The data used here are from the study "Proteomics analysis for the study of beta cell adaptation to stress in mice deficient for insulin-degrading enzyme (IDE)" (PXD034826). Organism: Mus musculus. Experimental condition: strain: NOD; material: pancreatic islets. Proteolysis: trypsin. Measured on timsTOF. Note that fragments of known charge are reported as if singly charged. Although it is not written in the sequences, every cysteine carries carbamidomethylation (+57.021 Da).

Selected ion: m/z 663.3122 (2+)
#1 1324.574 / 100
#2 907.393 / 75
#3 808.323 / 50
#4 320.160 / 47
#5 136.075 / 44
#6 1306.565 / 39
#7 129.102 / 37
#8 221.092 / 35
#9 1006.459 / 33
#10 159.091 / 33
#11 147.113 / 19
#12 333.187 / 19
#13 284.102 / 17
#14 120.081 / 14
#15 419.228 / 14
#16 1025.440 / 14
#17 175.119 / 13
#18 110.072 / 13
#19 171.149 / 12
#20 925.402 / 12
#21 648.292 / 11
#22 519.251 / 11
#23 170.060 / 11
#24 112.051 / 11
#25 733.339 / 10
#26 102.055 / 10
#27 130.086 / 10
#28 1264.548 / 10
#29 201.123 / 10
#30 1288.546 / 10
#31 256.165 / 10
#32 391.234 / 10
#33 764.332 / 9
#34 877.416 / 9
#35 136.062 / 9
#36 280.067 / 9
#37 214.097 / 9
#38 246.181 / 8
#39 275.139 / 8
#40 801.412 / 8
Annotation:
| m/z | ion |
|---|---|
| 102.055 | imm(E) |
| 136.075 | imm(Y) |
| 175.119 | y1 |
| 221.092 | b2 |
| 256.165 | internal GVV |
| 320.160 | b3 |
| 333.187 | y3 |
| 391.234 | a4 |
| 419.228 | b4 |
| 519.251 | y5 |
| 648.292 | y6 |
| 808.323 | y7 |
| 907.393 | y8 |
| 1006.459 | y9 |
Suggested sequence: YGVVVCEADTGR (99%)
Modifications: only the fixed ones; Chemical formula: C55H88N16O20S; Theoretical neutral mass: 1324.6082 Da; Mass error: +1.3 ppm; Cleavages seen: 8 of 11; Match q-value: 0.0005; Protein: Mannose-1-phosphate guanylyltransferase catalytic subunit beta (Gmppb, Q8BTZ7); Residues: 144-155; Species: Mus musculus; Precursor neutral mass: 1324.610 Da; Residues the ladder does not order: Y1-G2, A8-D9, T10-G11